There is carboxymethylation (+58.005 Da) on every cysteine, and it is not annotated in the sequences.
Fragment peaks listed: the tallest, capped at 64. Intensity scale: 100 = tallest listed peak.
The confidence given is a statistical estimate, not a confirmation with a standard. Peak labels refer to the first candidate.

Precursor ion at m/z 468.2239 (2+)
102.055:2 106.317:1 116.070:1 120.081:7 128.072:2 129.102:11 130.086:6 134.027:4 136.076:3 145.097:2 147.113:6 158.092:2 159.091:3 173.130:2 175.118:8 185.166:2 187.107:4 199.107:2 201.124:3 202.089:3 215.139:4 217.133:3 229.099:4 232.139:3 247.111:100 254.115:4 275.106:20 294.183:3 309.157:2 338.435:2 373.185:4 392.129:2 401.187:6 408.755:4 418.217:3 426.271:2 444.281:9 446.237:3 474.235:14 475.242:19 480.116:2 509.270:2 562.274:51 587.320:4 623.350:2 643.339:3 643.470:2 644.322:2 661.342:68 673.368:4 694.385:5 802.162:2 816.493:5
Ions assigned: 175.118 (y1 +R), 232.139 (y2 +G), 418.217 (y3 +W), 475.242 (y4 +G), 562.274 (y5 +S), 661.342 (y6 +V), 275.106 (b2 +CI), 158.092 (y1-NH3), 134.027 (a1), 247.111 (a2), 187.107 (internal-VS), 159.091 (imm W)
Putative peptide: CIVSGWGR
Confidence: good
Calculated monoisotopic mass: 934.4331 Da | Precursor mass error: +0.2 ppm | Backbone bonds with an ion: 6 of 7 | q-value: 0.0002 | Precursor neutral mass: 934.433 Da

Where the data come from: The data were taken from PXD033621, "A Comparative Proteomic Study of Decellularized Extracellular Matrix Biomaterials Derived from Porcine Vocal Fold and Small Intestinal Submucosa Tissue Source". Taxon: Sus scrofa. Recorded for this sample: material: vocal fold; treatment: native (not decellularized). The proteins underwent trypsin digestion. Instrument | Orbitrap Fusion.